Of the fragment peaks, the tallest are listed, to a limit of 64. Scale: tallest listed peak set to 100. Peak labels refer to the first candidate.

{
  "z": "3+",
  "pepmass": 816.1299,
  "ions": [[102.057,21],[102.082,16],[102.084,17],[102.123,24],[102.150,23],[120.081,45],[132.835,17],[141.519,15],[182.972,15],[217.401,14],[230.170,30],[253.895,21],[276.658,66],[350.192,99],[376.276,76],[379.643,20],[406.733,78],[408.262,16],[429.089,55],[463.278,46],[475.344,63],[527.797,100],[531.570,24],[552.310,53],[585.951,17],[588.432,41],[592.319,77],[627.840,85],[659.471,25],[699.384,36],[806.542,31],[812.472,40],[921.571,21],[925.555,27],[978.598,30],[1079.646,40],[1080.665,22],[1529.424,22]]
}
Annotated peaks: {"376.276": "y1", "475.344": "y2", "588.432": "y3", "659.471": "y4", "806.542": "y5", "921.571": "y6", "978.598": "y7", "1079.646": "y8", "552.310": "b3", "276.658": "b3^2", "699.384": "b4", "350.192": "b4^2", "812.472": "b5", "406.733": "b5^2", "925.555": "b6", "463.278": "b6^2", "527.797": "b7^2", "592.319": "b8^2", "627.840": "b9^2", "102.057": "immonium E", "120.081": "immonium F", "230.170": "cleaved tag"}
Rank 1: (+229.16)-GQHFILEEAITGDFALVK(+229.16)
Reliability: very strong, 99%
Molecular formula: C108[13C]8H182N24[15N]2O31 | Precursor error: +0.2 ppm | Explained intensity: 77% | Backbone bonds with an ion: 15 of 17 | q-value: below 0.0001 | Measured neutral mass: 2445.368 Da

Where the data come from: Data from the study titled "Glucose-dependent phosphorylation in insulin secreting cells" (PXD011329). Sample from Rattus norvegicus. The sample: strain: INS-1E; material: cell lysate; medium: Krebs-Ringer bicarbonate HEPES buffer; multiplexed conditions: high glucose 16.7 mM and low glucose 2.5 mM at 5, 30 and 60 min. Proteins were cut into peptides with trypsin. The experiment used LTQ Orbitrap Elite as its mass spectrometer.